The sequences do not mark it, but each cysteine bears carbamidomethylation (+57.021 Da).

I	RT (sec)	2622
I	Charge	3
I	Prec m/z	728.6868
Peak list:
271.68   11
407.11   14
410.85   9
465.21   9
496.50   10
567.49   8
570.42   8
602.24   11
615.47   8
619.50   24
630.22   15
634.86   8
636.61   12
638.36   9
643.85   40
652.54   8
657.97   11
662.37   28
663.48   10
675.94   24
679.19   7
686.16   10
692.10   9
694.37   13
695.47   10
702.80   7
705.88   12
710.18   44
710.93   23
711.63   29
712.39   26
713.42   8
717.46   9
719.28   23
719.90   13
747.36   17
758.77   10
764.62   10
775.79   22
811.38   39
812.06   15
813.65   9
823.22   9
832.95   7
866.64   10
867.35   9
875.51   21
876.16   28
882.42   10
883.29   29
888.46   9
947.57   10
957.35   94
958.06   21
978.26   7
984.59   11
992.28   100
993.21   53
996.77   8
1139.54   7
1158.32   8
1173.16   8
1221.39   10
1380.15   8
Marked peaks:
  694.37 y6
  619.50 y11 2+
  675.94 y12 2+
  719.28 y13 2+
  775.79 y14 2+
  811.38 y15 2+
  875.51 y16 2+
  957.35 y17 2+
  992.28 y18 2+
  747.36 b7
  947.57 b9
  702.80 b13 2+
  567.49 b11-H2O 2+
Top hit: SLAYQALSIFGDHSDVM(ox)SAR
Certainty: 0.99
Modifications: oxidation on M17 | Chemical formula: C94H146N26O32S | Mass error: +3.1 ppm | Backbone bonds with an ion: 10 of 19 | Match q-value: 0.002 | From protein: Pyruvate flavodoxin/ferredoxin oxidoreductase domain protein (Amuc_0799, B2UQ98) | Species: Akkermansia muciniphila

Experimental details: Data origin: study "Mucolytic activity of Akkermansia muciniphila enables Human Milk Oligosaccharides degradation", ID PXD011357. The sample was sourced from Akkermansia muciniphila ATCC BAA-835. Recorded for this sample: strain: Muc T (ATCC BAA-835); material: cells; genotype: wild type; medium: basal medium with 0.5% purified mucin; time: 15 h. Digestion protease: trypsin. MS instrument: LTQ Orbitrap | fragmentation: CID. Fragments were measured at unit resolution, so match them within 0.5 m/z.